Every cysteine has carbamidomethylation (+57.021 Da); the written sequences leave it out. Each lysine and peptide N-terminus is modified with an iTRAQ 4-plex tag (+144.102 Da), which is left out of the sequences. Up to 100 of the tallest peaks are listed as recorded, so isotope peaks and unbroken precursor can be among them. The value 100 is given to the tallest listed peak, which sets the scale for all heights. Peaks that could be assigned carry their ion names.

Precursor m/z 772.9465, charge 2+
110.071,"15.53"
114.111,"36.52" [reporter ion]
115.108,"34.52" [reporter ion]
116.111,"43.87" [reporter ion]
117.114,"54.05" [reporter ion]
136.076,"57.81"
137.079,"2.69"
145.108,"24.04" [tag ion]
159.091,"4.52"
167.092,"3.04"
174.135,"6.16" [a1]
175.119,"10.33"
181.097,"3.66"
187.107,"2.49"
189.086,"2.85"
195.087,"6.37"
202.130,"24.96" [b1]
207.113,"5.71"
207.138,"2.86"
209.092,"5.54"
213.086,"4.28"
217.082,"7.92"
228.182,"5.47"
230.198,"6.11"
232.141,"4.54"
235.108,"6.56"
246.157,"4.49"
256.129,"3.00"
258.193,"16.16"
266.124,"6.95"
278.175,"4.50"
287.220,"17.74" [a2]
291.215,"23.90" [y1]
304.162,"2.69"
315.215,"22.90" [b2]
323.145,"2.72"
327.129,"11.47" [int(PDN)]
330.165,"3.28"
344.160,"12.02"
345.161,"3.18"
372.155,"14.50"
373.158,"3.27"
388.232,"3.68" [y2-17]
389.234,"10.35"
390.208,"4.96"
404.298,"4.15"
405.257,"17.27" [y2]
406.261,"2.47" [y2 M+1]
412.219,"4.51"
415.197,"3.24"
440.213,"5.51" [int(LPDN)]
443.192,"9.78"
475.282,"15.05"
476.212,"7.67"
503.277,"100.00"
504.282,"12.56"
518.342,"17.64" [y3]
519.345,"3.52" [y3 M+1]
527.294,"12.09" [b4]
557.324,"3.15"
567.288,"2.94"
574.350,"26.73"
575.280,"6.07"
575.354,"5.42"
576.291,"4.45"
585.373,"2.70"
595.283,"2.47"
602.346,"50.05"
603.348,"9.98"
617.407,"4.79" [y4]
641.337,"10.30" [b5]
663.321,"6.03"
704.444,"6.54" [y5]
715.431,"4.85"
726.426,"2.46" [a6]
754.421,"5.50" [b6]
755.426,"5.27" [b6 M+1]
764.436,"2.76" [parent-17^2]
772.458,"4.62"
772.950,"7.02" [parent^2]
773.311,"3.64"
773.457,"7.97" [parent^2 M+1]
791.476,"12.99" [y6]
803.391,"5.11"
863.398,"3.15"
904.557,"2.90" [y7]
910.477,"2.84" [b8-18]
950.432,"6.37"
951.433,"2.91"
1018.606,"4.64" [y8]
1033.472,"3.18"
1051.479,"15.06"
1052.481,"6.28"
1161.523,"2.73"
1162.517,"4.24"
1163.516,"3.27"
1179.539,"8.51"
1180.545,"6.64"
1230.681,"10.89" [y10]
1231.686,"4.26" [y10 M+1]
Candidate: GLPDNISSVLNK
Confidence: secure, 99%
Chemical formula: C62[13C]6H117N17[15N]2O21
Theoretical neutral mass: 1543.8813 Da
Error: -1.9 ppm
Share of listed intensity explained: 43%
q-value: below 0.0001
Source protein: UTP--glucose-1-phosphate uridylyltransferase (Ugp2, Q91ZJ5)
Protein positions: 96-107
Protein's organism: Mus musculus
Observed mass: 1543.878 Da
Residues whose order the peaks leave open: P3-D4

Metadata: The specimen is from Mus musculus. Experimental condition: material: sperm; itraq mix: Cmtm4 knockout and wild type. Proteins were digested with trypsin. These spectra were measured on Q Exactive.